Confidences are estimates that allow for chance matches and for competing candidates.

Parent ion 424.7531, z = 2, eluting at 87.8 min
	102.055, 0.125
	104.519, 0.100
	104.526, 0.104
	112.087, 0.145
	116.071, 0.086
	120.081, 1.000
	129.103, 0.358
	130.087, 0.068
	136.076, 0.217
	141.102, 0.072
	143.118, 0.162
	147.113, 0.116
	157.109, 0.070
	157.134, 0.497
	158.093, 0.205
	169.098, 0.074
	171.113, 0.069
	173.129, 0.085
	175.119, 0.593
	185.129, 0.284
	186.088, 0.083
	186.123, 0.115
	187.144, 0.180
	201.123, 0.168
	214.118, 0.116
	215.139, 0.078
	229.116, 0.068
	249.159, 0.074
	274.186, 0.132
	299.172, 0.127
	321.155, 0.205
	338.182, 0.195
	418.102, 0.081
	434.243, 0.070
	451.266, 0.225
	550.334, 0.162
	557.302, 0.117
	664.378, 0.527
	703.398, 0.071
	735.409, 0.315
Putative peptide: LANVLYR (confidence 0.99)
PTMs: none; Formula: C39H65N11O10; Calculated monoisotopic mass: 847.4916 Da; Source protein: serine O-acetyltransferase (L490_1583, A0ABR4RDJ3); Protein's organism: Bordetella bronchiseptica; Observed mass: 847.492 Da; Order taken from the database: none
Explained peaks:
mz,ion
175.119,y(1)+
664.378,y(5)+
157.134,a(2)+
735.409,y(6)+
185.129,b(2)+
451.266,y(3)+
136.076,imm(Y)
321.155,y(2)-NH3+
158.093,y(1)-NH3+
338.182,y(2)+
550.334,y(4)+
112.087,imm(R-NH3)
299.172,b(3)+
214.118,internal-NV
186.123,internal-NV-CO
186.088,internal-AN
434.243,y(3)-NH3+
157.109,y(1)-H2O+

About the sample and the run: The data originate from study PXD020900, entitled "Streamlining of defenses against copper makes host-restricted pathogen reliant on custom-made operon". The analysed material came from Bordetella bronchiseptica. The protein sample was treated with trypsin for digestion. Acquisition instrument: Q Exactive.